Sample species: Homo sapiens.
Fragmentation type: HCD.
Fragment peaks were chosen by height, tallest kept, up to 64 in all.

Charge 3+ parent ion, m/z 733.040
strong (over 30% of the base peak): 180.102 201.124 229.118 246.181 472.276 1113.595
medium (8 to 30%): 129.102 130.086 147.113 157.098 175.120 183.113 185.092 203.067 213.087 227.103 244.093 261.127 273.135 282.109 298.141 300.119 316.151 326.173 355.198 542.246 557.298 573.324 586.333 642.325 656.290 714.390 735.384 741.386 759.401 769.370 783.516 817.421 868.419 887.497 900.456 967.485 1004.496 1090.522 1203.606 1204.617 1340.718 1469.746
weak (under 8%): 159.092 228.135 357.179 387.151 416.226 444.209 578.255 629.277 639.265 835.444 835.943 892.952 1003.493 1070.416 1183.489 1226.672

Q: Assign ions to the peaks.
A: {"147.113": "y1", "246.181": "y2", "472.276": "y4", "573.324": "y5", "759.401": "y6", "887.497": "y7", "1113.595": "y9", "557.298": "y9^2", "1226.672": "y10", "1340.718": "y11", "1469.746": "y12", "735.384": "y12^2", "835.444": "y14^2", "892.952": "y15^2", "229.118": "b2", "316.151": "b3", "129.102": "y1-H2O", "130.086": "y1-NH3", "741.386": "y6-H2O", "298.141": "b3-H2O", "201.124": "a2", "157.098": "int(SP-CO)", "185.092": "int(SP)", "203.067": "int(DS)", "213.087": "int(PD)", "227.103": "int(PE)", "228.135": "int(NI)", "244.093": "int(EN)", "282.109": "int(DSP-H2O)", "300.119": "int(DSP)", "326.173": "int(PEV)", "355.198": "int(PEK)", "357.179": "int(LEN)", "387.151": "int(SPDS)", "416.226": "int(KWT)", "444.209": "int(SLEN)", "542.246": "int(PDSLE)", "642.325": "int(PEKWT)", "656.290": "int(PDSLEN)", "159.092": "imm(W)", "835.943": "y14^2+i"}

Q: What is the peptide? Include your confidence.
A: IDSPDSLENIPEKWTPEVK (0.99)